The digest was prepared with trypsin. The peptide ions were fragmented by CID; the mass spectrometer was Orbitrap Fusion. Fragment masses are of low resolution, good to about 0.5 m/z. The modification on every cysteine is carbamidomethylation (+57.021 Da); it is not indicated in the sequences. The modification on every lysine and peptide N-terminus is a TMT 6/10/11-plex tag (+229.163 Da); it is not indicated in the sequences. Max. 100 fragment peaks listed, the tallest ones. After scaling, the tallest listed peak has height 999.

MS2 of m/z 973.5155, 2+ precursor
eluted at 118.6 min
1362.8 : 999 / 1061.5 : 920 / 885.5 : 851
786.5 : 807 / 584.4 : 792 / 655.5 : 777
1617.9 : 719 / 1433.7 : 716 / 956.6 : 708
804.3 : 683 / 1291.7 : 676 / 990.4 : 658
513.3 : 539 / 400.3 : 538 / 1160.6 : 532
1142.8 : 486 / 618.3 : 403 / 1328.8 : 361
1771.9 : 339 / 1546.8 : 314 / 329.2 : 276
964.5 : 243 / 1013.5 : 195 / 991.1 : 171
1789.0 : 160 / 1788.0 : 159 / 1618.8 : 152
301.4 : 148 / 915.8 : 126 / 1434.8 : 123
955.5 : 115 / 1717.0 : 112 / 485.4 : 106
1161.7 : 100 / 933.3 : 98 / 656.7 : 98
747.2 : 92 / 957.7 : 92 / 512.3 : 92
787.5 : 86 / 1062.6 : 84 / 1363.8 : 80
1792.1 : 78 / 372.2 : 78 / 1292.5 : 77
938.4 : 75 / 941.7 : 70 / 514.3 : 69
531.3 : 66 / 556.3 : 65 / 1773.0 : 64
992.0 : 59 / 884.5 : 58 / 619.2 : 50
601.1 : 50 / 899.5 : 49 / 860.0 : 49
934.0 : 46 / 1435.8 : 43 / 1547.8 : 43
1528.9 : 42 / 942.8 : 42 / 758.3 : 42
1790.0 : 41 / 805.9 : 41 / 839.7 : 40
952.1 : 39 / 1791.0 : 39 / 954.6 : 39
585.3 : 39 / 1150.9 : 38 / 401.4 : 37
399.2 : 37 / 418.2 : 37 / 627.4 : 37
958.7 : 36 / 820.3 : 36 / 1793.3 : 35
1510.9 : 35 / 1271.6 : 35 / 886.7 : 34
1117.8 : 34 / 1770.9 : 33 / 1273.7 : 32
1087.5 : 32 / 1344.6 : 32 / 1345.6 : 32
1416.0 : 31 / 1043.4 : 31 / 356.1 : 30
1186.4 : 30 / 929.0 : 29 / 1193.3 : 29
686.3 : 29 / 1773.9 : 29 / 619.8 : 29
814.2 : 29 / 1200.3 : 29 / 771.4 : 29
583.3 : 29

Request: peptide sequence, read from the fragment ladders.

Precursor: m/z 973.5155; charge: 2+; neutral mass: 1945.016 Da.

Here is the y series, read from the C-terminus and starting from water plus a proton (19.018):
y 418.2: +399.2 = an open gap
y 531.3: +113.1 = L/I
y 618.3: +87.0 = S
y 804.3: +186.0 = tentatively W, or A + D, or E + G, or S + V, order unknown
y 933.3: +129.0 = E
y 990.4: +57.1 = G
y 1061.5: +71.1 = A
y 1160.6: +99.1 = V
y 1291.7: +131.1 = M
y 1362.8: +71.1 = A
y 1433.7: +70.9 = A
y 1546.8: +113.1 = L/I
y 1617.9: +71.1 = A
Going from the last y ion to the whole peptide (MH+): 328.1 = V with the terminal +229.16

b fragments, read from the N-terminus, starting with one proton (1.007):
b1 329.2: +328.2 = V with the terminal +229.16
b2 400.3: +71.1 = A
b3 513.3: +113.0 = L/I
b4 584.4: +71.1 = A
b5 655.5: +71.1 = A
b6 786.5: +131.0 = M
b7 885.5: +99.0 = V
b8 956.6: +71.1 = A
b9 1013.5: +56.9 = G
b 1328.8: +315.3 = tentatively E + W, order unknown
b 1771.9: +443.1 = an open gap
End of the b ladder to MH+ - H2O: 156.1 = R

Across the two ladders, b 1771.9 to the complement of y 418.2: 243.1 = tentatively D + Q, or E + N, or G + W, or R + S, order unknown

That gives VALAAMVAGE(186.0 Da)SL(243.1 Da)R; these steps do not settle the rest. L stands for leucine or isoleucine, which have the same mass.

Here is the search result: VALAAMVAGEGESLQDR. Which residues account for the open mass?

186.0: GE, 186.064 by calculation
243.1: QD, 243.086 by calculation
The peptide's calculated mass is 1945.014 Da.

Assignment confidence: 0.99
Peak annotations: 301.4 a1, 329.2 b1, 400.3 b2, 401.4 b2 13C, 418.2 y3, 485.4 a3, 513.3 b3, 531.3 y4, 584.4 b4, 585.3 b4 13C, 618.3 y5, 619.2 y5 13C, 627.4 a5, 655.5 b5, 786.5 b6, 787.5 b6 13C, 804.3 y7, 885.5 b7, 886.7 b7 13C, 933.3 y8, 956.6 b8, 957.7 b8 13C, 964.5 precursor-H2O²⁺, 990.4 y9, 1013.5 b9, 1043.4 y10-H2O, 1061.5 y10, 1062.6 y10 13C, 1160.6 y11, 1161.7 y11 13C, 1273.7 y12-H2O, 1291.7 y12, 1292.5 y12 13C, 1328.8 b12, 1344.6 y13-H2O, 1362.8 y13, 1363.8 y13 13C, 1433.7 y14, 1434.8 y14 13C, 1510.9 b14-H2O, 1546.8 y15, 1547.8 y15 13C, 1617.9 y16, 1618.8 y16 13C, 1771.9 b16, 1773.0 b16 13C